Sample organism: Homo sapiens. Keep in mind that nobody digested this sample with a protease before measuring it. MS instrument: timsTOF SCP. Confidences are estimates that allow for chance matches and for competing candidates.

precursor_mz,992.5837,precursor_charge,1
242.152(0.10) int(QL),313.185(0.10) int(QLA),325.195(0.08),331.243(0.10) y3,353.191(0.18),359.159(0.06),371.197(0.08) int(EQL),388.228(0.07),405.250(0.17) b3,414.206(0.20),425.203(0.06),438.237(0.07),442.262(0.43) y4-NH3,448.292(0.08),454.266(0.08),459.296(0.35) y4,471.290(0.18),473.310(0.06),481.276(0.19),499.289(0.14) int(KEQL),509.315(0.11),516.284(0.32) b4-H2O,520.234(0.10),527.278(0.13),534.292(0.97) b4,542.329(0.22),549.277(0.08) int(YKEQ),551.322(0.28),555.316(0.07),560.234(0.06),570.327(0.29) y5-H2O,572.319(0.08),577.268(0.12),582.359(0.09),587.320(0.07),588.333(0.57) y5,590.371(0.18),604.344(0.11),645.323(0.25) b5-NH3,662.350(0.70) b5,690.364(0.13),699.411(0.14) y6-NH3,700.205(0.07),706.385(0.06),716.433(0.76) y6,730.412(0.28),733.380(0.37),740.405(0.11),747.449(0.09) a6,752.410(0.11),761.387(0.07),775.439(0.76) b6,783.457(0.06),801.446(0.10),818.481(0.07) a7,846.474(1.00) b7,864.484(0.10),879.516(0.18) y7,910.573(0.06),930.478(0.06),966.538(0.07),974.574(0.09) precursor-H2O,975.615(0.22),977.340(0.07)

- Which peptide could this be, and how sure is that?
  LYKEQLAK, 0.99

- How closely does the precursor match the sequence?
  Theoretical m/z 992.5775; mass error +6.2 ppm.